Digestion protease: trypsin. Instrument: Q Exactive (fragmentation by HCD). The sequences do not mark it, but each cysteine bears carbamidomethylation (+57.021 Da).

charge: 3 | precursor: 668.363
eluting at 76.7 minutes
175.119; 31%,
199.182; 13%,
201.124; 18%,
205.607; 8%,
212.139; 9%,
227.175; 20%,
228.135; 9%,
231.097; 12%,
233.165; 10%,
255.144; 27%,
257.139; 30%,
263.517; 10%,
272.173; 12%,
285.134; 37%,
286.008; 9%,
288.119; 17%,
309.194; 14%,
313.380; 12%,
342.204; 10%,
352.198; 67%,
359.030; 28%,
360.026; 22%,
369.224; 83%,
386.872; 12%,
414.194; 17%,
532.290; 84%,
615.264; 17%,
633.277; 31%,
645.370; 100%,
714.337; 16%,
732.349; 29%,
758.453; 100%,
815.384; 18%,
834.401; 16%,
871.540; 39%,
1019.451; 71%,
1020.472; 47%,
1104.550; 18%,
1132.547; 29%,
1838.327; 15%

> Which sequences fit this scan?
HFFNSVTEGLILIYPPR - confident, 99%

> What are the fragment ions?
y1 at 175.119, internal LI-CO at 199.182, internal VT at 201.124, internal LI at 227.175, internal TE at 231.097, y2-NH3 at 255.144, a2 at 257.139, y2 at 272.173, b2 at 285.134, internal TEG at 288.119, y3-NH3 at 352.198, y3 at 369.224, b3-H2O at 414.194, y4 at 532.290, b5-H2O at 615.264, b5 at 633.277, y5 at 645.370, b6-H2O at 714.337, b6 at 732.349, y6 at 758.453, b7-H2O at 815.384, y7 at 871.540, b9 at 1019.451, a10 at 1104.550, b10 at 1132.547

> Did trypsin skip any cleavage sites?
There are none.

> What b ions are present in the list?
b2, b5, b6, b9 and b10.